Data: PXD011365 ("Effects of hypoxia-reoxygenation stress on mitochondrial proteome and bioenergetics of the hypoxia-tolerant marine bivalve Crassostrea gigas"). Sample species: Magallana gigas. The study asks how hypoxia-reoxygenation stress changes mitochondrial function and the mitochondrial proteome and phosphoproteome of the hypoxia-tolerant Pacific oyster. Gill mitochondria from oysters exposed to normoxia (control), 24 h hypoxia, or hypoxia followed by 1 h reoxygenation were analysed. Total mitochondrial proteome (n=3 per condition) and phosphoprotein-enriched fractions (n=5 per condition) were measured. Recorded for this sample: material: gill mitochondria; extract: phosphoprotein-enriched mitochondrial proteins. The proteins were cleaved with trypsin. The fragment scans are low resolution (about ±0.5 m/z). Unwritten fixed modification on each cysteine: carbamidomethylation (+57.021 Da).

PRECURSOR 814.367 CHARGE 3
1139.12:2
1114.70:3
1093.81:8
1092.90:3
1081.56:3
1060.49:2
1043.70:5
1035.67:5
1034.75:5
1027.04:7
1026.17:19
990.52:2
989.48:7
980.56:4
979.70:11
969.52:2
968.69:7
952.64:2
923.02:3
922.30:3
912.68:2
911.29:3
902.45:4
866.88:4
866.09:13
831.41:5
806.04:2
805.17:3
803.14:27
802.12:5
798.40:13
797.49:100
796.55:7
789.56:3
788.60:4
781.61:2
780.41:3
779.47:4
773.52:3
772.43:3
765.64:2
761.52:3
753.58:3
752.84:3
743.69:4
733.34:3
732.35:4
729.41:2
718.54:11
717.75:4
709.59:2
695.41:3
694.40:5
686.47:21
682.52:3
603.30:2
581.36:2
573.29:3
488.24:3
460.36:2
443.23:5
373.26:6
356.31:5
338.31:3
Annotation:
1026.17 → b19-H2O++
866.09 → y16++
979.70 → y18++
989.48 → y9
373.26 → y3
694.40 → b6-NH3
831.41 → y7
902.45 → y8
732.35 → y6
695.41 → b6-NH3 M+1
488.24 → y4
603.30 → y5
990.52 → y9 M+1
1060.49 → y10
Likeliest peptide: QQVQNLSNMSHNASAVEDDPEK - 0.90
Mods: none | Molecular formula: C98H157N31O40S | Share of listed intensity explained: 21% | Backbone bonds with an ion: 10 of 21 | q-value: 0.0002 | Neutral mass: 2440.079 Da | Order taken from the database: Q1-Q4, N5-L6, S7-N12, P20-K22